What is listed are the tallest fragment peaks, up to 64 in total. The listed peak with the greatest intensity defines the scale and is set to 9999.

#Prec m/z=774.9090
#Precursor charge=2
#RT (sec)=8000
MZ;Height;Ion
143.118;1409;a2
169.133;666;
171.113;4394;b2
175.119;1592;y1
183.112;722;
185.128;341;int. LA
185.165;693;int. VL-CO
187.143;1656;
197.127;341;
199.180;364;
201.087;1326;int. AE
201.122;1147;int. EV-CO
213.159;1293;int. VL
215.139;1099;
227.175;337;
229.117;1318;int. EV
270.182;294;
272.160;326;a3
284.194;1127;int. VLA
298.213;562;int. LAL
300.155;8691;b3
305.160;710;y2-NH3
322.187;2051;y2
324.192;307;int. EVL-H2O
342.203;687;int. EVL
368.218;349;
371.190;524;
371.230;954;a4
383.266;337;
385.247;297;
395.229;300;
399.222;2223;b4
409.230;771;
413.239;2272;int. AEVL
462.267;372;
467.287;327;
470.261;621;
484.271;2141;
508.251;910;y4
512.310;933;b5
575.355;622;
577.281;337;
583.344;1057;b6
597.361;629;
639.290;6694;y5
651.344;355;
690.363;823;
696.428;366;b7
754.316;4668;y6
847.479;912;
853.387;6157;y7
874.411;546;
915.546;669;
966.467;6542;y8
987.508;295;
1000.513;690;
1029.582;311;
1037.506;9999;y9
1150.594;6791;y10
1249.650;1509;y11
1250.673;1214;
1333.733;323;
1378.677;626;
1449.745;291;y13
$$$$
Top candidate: VAEVLALVDMGEFR, 99%
Calculated mass: 1547.8018 Da
Precursor mass error: +1.1 ppm
Explained intensity: 80%
Backbone bonds with an ion: 12 of 13
Protein match: Spermidine/putrescine ABC transporter ATP-binding protein (B9G79_11665, A0A1Z3N9P7)
Location: 112-125
Organism: Bdellovibrio bacteriovorus
Observed mass: 1547.803 Da
Order taken from the database: G11-E12

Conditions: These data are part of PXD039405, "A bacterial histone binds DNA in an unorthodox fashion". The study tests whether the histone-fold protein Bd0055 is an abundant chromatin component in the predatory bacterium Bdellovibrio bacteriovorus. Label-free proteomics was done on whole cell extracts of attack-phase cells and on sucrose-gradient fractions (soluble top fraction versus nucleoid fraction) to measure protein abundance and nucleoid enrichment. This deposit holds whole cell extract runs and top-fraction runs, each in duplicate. Recorded for this sample: organism: Bdellovibrio bacteriovorus; material: cells; extract: whole cell extract; method: Q Exactive, HCD, 120 min gradient. Proteolysis: trypsin. The method of fragmentation was HCD.